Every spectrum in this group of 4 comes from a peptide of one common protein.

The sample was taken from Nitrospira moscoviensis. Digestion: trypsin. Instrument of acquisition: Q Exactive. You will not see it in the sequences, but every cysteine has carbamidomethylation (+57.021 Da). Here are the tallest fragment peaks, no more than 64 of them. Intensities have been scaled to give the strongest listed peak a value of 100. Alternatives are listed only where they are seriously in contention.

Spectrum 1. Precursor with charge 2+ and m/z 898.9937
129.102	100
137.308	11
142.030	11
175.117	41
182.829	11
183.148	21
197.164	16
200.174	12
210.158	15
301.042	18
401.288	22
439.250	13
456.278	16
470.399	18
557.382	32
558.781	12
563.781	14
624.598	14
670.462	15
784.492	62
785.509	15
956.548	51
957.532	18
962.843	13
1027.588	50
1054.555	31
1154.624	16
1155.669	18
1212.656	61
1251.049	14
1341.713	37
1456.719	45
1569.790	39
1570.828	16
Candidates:
1) KVLDEGQAGDNIGVLLR (confident)
Annotated peaks: y1 (175.117); a2 (200.174); b2-H2O (210.158); y3 (401.288); b4-NH3 (439.250); b4 (456.278); y5 (557.382); y6 (670.462); y7 (784.492); y9 (956.548); y10 (1027.588); y11 (1155.669); y12 (1212.656); y13 (1341.713); y14 (1456.719)

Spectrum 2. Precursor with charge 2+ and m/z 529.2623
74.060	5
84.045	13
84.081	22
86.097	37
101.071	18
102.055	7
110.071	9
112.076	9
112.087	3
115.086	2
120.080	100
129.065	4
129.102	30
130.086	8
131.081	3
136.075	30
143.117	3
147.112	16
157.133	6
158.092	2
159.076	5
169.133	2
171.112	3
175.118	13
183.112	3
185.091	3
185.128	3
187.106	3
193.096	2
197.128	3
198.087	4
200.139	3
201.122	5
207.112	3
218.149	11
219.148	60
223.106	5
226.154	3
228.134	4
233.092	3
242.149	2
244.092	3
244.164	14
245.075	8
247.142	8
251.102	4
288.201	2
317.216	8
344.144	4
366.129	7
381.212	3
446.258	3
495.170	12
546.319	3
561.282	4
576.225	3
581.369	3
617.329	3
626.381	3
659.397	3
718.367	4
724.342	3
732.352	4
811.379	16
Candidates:
1) FVSYDEVAK (confident)
Annotated peaks: Imm-E-H2O (84.045); Imm-K-NH3 (84.081); Imm-E (102.055); Imm-F (120.080); y1-H2O (129.102); y1-NH3 (130.086); Imm-Y (136.075); int VA-CO (143.117); y1 (147.112); int VA (171.112); int VS (187.106); y2-H2O (200.139); y2-NH3 (201.122); y2 (218.149); a2 (219.148); int SY-CO (223.106); int SY-H2O (233.092); int DE (245.075); b2 (247.142); int SY (251.102); y3 (317.216); int DEV (344.144); int SYD (366.129); y4 (446.258); int SYDE (495.170); y5 (561.282); y6 (724.342); y7 (811.379)

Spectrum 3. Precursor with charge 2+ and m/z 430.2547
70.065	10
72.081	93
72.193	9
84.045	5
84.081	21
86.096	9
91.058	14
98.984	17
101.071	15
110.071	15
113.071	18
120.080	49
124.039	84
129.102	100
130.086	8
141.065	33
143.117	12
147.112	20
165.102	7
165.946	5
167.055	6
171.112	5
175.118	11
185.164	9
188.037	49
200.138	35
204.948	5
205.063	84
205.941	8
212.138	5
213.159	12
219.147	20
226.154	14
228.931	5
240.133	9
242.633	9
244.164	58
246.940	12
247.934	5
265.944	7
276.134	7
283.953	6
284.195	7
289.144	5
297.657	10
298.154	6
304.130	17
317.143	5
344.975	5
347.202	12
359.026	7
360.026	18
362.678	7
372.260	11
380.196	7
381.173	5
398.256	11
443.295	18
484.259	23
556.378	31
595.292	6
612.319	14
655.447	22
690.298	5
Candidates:
1) GM[Oxidation]VLAKPK (confident)
Annotated peaks: Imm-P (70.065); Imm-V (72.081); Imm-K-NH3 (84.081); Imm-L/I (86.096); y1-H2O (129.102); y1-NH3 (130.086); b2-CH4SO (141.065); y1 (147.112); b2 (205.063); y2-H2O (226.154); b3-CH4SO (240.133); y2 (244.164); a3 (276.134); int VLA (284.195); b3 (304.130); y3 (372.260); p-CH4SO++ (398.256); y4 (443.295); y5 (556.378); y6 (655.447)

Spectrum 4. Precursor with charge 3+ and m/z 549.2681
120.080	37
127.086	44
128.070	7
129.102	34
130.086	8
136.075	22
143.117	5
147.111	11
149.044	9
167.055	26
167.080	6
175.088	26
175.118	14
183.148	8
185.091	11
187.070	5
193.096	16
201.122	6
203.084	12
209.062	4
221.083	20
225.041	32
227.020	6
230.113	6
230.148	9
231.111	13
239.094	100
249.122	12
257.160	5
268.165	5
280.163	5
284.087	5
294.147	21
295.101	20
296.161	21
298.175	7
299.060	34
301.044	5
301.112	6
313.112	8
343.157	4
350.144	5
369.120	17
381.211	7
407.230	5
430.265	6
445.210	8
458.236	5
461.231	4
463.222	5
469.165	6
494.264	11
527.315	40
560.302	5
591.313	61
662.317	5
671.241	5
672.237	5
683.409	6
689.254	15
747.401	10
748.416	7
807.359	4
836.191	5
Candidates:
1) AMEGDQGPLGVPSIM[Oxidation]K (confident)
Annotated peaks: y1-H2O (129.102); y1-NH3 (130.086); y1 (147.111); a2 (175.088); b2 (203.084); y2-CH4SO (230.148); int GPL (268.165); int PSI-H2O (280.163); y2 (294.147); y5++ (296.161); int PSI (298.175); int GDQ (301.112); y3 (407.230); y4-CH4SO (430.265); int PSIM[Oxidation] (445.210); y4 (494.264); y5-CH4SO (527.315); y5 (591.313); b7-H2O (671.241); y7-CH4SO (683.409); b7 (689.254); y7 (747.401)

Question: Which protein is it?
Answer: Elongation factor Tu (tufB, A0A0K2G9S8).

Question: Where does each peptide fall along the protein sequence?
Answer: FVSYDEVAK (44-52), AMEGDQGPLGVPSIMK (183-198), KVLDEGQAGDNIGVLLR (271-287), GMVLAKPK (297-304).

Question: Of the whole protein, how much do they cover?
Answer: 12% of the protein: 50 of 401 residues.